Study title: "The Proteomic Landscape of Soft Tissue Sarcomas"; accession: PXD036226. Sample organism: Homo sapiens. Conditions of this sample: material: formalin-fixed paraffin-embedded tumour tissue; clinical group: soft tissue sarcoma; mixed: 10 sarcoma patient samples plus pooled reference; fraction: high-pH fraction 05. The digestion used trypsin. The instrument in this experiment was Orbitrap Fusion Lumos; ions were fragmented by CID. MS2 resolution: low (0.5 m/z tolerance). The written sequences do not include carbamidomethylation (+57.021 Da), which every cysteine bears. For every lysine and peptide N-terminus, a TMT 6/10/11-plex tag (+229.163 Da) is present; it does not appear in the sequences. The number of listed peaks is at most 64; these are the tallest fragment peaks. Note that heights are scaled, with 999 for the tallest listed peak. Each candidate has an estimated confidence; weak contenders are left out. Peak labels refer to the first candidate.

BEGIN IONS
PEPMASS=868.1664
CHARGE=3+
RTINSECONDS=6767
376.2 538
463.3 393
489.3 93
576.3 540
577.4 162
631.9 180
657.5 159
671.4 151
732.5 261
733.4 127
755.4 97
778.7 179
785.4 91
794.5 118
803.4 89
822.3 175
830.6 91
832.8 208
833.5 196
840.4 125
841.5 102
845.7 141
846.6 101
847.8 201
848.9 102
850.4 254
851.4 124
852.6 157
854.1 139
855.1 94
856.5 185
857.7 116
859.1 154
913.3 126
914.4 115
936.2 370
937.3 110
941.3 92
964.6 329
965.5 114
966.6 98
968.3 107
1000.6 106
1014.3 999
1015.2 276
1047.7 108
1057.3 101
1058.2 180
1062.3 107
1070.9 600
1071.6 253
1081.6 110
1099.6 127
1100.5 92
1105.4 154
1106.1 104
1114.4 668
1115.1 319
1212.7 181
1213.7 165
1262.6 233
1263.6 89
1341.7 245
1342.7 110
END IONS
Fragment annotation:
ion	m/z
y1 +K	376.2
y2 +S	463.3
y3 +I	576.3
y5 +GV	732.5
y8 +SDL	1047.7
b5	785.4
b7 +QW	1099.6
b8 +L	1212.7
b11++ +SQQ	778.7
b14++ +SDL	936.2
b15++ +G	964.6
b16++ +V	1014.3
b17++ +I	1070.9
b18++ +S	1114.4
b7-H2O	1081.6
a7	1071.6
b4 or y4-H2O	657.5
y3 isotope	577.4
y5 isotope	733.4
b7 isotope	1100.5
b8 isotope	1213.7
Peptide candidates:
#1 SNLIQQWLSQQSDLGVISK - 0.99
Theoretical neutral mass: 2601.4532 Da
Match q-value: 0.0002
Protein: CD109 antigen (CD109, Q6YHK3)
Species: Homo sapiens